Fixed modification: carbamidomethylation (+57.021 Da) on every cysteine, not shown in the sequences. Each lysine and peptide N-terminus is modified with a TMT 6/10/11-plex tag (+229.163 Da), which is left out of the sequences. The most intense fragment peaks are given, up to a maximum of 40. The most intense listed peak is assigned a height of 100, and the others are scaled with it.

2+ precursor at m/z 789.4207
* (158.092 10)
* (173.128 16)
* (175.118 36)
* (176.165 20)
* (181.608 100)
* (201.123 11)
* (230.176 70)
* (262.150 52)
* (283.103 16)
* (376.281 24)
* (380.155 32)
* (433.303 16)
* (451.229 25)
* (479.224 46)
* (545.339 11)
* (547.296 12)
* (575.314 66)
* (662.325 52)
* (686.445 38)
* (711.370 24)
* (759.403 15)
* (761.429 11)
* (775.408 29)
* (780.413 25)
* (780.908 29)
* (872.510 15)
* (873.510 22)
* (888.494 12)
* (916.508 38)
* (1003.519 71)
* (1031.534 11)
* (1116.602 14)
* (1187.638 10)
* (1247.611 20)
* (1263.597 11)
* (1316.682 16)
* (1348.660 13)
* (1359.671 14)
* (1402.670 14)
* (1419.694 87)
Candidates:
#1 TSEDLLDLAESR, probability 0.99
PTMs: only the fixed ones | Formula: C63[13C]4H113N16[15N]O26 | Mass error: +7.7 ppm | Protein's organism: Escherichia coli | Measured neutral mass: 1576.827 Da
Fragment assignments: 1003.519: b7+, 575.314: y5+, 262.150: y2+, 662.325: b4+, 916.508: y8+, 175.118: y1+, 780.908: precursor-NH3++, 775.408: b5+, 780.413: precursor-H2O++, 1247.611: y11+, 1316.682: b10+, 1116.602: b8+, 888.494: b6+, 547.296: b3+, 1031.534: y9+, 1187.638: b9+, 158.092: y1-NH3+

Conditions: Species of origin: Escherichia coli. Sample conditions: strain: DH5-alpha; material: cell lysate digest; medium: LB broth. Digestion: trypsin. Instrument = Orbitrap Fusion; fragmentation = HCD.